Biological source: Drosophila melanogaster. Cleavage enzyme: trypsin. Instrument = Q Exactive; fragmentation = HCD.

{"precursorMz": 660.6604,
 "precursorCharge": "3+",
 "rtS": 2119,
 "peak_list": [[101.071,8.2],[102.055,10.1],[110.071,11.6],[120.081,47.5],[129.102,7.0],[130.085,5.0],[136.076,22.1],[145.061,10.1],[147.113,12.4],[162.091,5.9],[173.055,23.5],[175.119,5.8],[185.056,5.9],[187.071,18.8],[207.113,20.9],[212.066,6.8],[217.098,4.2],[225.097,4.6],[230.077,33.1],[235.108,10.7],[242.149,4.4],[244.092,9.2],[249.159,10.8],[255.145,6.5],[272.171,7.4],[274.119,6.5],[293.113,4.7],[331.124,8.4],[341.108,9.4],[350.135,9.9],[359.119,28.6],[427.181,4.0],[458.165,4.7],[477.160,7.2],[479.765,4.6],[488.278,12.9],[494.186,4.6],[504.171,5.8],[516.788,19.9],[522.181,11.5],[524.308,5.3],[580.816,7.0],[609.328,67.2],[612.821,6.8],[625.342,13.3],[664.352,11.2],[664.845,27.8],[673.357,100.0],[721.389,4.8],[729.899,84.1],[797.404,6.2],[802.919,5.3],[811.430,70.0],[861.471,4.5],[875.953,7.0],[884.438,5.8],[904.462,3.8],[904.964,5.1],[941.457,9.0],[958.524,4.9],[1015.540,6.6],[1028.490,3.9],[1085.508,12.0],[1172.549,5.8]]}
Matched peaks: {"175.119": "y1 +R", "272.171": "y2 +P", "625.342": "y5 +PQQ", "488.278": "y8^2 +PPR", "516.788": "y9^2 +G", "580.816": "y10^2 +Q", "609.328": "y11^2 +G", "673.357": "y12^2 +Q", "729.899": "y13^2 +I", "811.430": "y14^2 +Y", "875.953": "y15^2 +E", "904.462": "y16^2 +G", "173.055": "b2 +DG", "230.077": "b3 +G", "359.119": "b4 +E", "522.181": "b5 +Y", "255.145": "y2-NH3", "861.471": "y7-NH3", "958.524": "y8-NH3", "479.765": "y8-NH3^2", "1015.540": "y9-NH3", "664.845": "y12-NH3^2", "721.389": "y13-NH3^2", "802.919": "y14-NH3^2", "212.066": "b3-H2O", "341.108": "b4-H2O", "504.171": "b5-H2O", "145.061": "a2", "331.124": "a4", "494.186": "a5", "187.071": "GE internal", "242.149": "IQ internal", "244.092": "GGE internal", "293.113": "EY internal", "350.135": "GEY internal", "101.071": "imm Q", "102.055": "imm E", "136.076": "imm Y", "904.964": "y16^2 13C"}
Call: DGGEYIQGQGPPRPQQPR (confidence 99%)
Chemical formula: C84H130N28O28; Theoretical neutral mass: 1978.9609 Da; Precursor mass error: -0.8 ppm; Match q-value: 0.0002; Organism: Drosophila melanogaster; Order not fixed by the main ion series: D1-G2, P11-R13, P14-Q16